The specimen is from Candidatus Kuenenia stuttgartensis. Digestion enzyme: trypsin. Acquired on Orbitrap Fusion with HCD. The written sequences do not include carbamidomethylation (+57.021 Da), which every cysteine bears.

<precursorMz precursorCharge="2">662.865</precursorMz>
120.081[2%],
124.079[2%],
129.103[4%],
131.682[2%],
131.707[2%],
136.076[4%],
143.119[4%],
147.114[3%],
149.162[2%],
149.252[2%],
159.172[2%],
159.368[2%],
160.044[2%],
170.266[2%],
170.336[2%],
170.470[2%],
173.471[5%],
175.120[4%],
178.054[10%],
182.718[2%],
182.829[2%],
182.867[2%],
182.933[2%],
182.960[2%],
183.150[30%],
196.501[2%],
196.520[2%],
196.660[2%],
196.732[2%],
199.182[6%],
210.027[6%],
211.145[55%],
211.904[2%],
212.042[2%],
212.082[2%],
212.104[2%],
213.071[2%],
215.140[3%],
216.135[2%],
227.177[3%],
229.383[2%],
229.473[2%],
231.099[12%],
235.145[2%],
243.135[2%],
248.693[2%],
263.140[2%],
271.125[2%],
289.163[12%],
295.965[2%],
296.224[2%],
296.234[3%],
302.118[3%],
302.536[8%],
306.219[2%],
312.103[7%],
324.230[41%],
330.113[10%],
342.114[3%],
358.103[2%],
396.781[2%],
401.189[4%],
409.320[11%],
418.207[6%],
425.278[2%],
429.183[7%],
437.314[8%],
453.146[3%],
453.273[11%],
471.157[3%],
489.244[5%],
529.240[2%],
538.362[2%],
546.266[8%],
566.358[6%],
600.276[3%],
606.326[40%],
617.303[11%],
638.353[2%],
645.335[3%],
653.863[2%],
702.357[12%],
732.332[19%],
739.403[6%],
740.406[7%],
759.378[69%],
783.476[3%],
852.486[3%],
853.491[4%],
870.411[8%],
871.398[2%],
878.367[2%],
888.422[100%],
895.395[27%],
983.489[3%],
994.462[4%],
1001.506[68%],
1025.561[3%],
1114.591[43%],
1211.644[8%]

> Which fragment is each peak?
175.12 = y1 +R, 289.16 = y3 +GG, 418.21 = y4 +E, 546.27 = y5 +Q, 645.34 = y6 +V, 702.36 = y7 +G, 759.38 = y8 +G, 888.42 = y9 +E, 1001.51 = y10 +I, 1114.59 = y11 +L, 1211.64 = y12 +P, 606.33 = y12²⁺, 211.15 = b2 +LP, 324.23 = b3 +L, 437.31 = b4 +I, 566.36 = b5 +E, 529.24 = y5-NH3, 870.41 = y9-H2O, 871.40 = y9-NH3, 983.49 = y10-H2O, 306.22 = b3-H2O, 183.15 = a2, 296.23 = a3, 409.32 = a4, 538.36 = a5, 653.86 = precursor-H2O²⁺, 199.18 = int. LI-CO, 215.14 = int. IE-CO, 227.18 = int. LI, 243.14 = int. IE, 453.27 = int. PLIE

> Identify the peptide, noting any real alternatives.
- LPLIEGGVQEGGR (99%)

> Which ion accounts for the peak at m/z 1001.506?
The peak at m/z 1001.506 is y10: the last 10 residues (IEGGVQEGGR), charge 1+.